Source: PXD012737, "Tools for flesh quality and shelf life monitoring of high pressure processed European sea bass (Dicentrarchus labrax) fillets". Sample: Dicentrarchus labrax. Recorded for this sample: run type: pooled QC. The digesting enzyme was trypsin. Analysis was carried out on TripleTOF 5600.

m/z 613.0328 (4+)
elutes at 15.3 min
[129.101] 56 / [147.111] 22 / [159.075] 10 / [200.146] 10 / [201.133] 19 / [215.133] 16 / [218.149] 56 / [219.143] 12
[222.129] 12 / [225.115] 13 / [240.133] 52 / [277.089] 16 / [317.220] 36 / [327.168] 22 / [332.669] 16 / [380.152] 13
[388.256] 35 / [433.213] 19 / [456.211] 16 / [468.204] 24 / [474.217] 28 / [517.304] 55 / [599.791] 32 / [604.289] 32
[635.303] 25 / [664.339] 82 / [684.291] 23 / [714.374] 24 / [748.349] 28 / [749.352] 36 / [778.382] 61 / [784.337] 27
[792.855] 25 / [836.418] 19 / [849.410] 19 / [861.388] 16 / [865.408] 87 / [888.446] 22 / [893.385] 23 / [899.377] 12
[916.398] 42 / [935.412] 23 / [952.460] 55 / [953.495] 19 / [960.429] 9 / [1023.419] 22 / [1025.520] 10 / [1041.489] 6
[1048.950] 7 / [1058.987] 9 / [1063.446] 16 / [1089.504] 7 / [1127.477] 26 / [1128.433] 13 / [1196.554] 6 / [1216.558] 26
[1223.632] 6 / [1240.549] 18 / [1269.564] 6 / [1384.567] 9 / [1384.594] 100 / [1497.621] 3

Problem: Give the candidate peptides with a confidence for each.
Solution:
#1 EKSEYKM[Oxidation]EIDDLSSNM[Oxidation]EAVAK (0.98)

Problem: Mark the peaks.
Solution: 1384.59 is b11; 865.41 is y8; 664.34 is y6; 778.38 is y7; 129.10 is y1-H2O; 218.15 is y2; 517.30 is y5; 240.13 is b2-H2O; 317.22 is y3; 749.35 is b12(2+); 388.26 is y4; 474.22 is b4; 748.35 is b6-NH3; 784.34 is b13-NH3(2+); 792.86 is b13(2+); 714.37 is y7-CH4SO; 468.20 is y9-NH3(2+); 935.41 is y9-NH3; 684.29 is b11-NH3(2+); 893.39 is b15(2+); 327.17 is b3-H2O; 147.11 is y1; 888.45 is y9-CH4SO; 433.21 is y8(2+); 332.67 is y6(2+); 456.21 is b4-H2O; 1269.56 is b10

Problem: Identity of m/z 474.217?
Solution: m/z 474.217 is identified as b4, representing the first 4 residues (EKSE), charge 1+.